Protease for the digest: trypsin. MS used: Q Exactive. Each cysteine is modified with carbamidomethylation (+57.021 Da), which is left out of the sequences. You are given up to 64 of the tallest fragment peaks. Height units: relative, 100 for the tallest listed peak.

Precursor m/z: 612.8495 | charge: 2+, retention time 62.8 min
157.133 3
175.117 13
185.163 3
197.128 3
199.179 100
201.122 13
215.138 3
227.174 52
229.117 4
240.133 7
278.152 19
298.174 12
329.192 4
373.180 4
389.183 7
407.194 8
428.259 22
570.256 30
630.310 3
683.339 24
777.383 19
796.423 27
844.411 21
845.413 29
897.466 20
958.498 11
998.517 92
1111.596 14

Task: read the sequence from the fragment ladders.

Converting the precursor at m/z 612.8495 (2+) to neutral mass gives 1223.684 Da.

Take water plus a proton (19.018) as the start and read the y series from the C-terminus:
y2 278.152: +259.134 = maybe K + M; order not shown
y3 407.194: +129.042 = E
y4 570.256: +163.062 = Y
y5 683.339: +113.083 = L/I
y6 796.423: +113.084 = L/I
y7 897.466: +101.043 = T
y8 998.517: +101.051 = T
y9 1111.596: +113.079 = L/I
Step from the last y ion to MH+: 113.10 = L/I

Together the steps give LLTTLLYE{259.134}, with each open stretch written as its mass. L = Leu or Ile.

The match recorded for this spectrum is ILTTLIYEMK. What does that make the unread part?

MK accounts for the 259.134 gap (calc. 259.135).
The whole peptide comes to 1223.684 Da, against 1223.684 measured.

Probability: 99%
Explained peaks: {"y2": 278.152, "y3": 407.194, "y4": 570.256, "y5": 683.339, "y6": 796.423, "y7": 897.466, "y8": 998.517, "y9": 1111.596, "b2": 227.174, "y3-H2O": 389.183, "a2": 199.179, "int. LT-H2O": 197.128, "int. LT": 215.138}